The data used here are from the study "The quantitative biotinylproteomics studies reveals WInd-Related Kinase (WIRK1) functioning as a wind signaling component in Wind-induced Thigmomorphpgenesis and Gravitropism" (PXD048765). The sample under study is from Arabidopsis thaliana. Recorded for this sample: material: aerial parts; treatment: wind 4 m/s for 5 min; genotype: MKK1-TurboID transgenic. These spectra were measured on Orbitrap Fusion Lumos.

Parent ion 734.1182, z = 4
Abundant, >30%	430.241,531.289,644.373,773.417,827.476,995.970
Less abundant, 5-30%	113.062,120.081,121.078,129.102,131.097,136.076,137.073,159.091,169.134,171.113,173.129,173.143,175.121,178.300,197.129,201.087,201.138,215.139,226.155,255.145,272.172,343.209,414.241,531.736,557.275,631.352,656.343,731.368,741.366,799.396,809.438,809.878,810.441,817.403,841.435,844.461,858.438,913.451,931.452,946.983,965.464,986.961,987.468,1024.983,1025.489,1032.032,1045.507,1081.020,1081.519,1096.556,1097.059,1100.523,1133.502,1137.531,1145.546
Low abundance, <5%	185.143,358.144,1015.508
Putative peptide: KPVLS[+79.9663]NNNDASTLKAPMEVAEITSAPR [moderate, 80%] / KPVLSNNNDAS[+79.9663]TLKAPMEVAEITSAPR [very weak, 15%] / KPVLSNNNDAST[+79.9663]LKAPMEVAEITSAPR [very weak, 5%]
From protein: E3 ubiquitin ligase PQT3-like (At5g47430, B9DFV2) | Taxon: Arabidopsis thaliana
Fragment assignments, taking the likeliest candidate: 169.134 [internal PV-CO]; 171.113 [internal VA]; 175.121 [y1]; 197.129 [internal PV]; 201.087 [internal AE]; 215.139 [internal TL]; 226.155 [b2]; 255.145 [y2-NH3]; 272.172 [y2]; 343.209 [y3]; 358.144 [internal PME]; 430.241 [y4]; 531.289 [y5]; 531.736 [b9^2]; 644.373 [y6]; 773.417 [y7]; 817.403 [b15^2]; 844.461 [y8]; 931.452 [b17^2]; 946.983 [b18-H3PO4^2]; 986.961 [b18-H2O^2]; 987.468 [b18-H2O^2+i]; 995.970 [b18^2]; 1032.032 [b20-H3PO4^2]; 1045.507 [b19^2]; 1081.020 [b20^2]; 1081.519 [b20^2+i]; 1096.556 [b21-H3PO4^2]; 1097.059 [b21-H3PO4^2+i]; 1133.502 [b10]; 1145.546 [b21^2]